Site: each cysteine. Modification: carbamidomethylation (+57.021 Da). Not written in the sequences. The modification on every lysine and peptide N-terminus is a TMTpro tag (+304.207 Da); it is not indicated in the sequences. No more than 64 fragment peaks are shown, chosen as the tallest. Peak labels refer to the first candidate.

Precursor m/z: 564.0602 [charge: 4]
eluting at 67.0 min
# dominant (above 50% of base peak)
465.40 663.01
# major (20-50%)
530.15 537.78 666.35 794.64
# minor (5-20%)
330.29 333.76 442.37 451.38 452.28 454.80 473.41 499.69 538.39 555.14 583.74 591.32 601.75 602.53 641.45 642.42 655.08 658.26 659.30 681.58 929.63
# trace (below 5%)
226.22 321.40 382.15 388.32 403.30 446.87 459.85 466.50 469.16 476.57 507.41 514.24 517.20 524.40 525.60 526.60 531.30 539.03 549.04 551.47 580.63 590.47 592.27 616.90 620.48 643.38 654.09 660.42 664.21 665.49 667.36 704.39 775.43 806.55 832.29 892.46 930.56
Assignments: 663.01 b(6)^2; 465.40 y(8)^2; 794.64 y(11)^2; 666.35 b(3); 530.15 y(11)^3; 591.32 y(5); 333.76 b(3)^2; 929.63 y(8); 452.28 b(1); 601.75 y(13)^3; 681.58 y(9)^2; 930.56 y(8)+i; 775.43 b(8)^2; 704.39 y(6); 592.27 y(5)+i; 667.36 b(3)+i; 551.47 b(2); 892.46 b(5); 403.30 y(3)
ID: M[Oxidation]VDPEKPQLGMIDR
Assignment confidence: 99%
PTMs: oxidation on M1
Monoisotopic mass: 2252.2154 Da
Intensity explained: 59%
Source protein: Poly [ADP-ribose] polymerase 1 (PARP1, P09874)
Protein positions: 143-156
Neutral mass: 2252.212 Da

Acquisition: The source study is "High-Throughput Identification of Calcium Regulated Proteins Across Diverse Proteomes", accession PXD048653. The sample was sourced from Homo sapiens. Experimental condition: strain: HEK293T; material: cell lysate, soluble fraction after heating; treatment: thermal gradient 42-62 °C (PISA); fraction: 3. Enzymatic digestion was performed using trypsin. Fragmentation by CID; spectra measured on Orbitrap Eclipse. The fragment scans are low resolution (about ±0.5 m/z).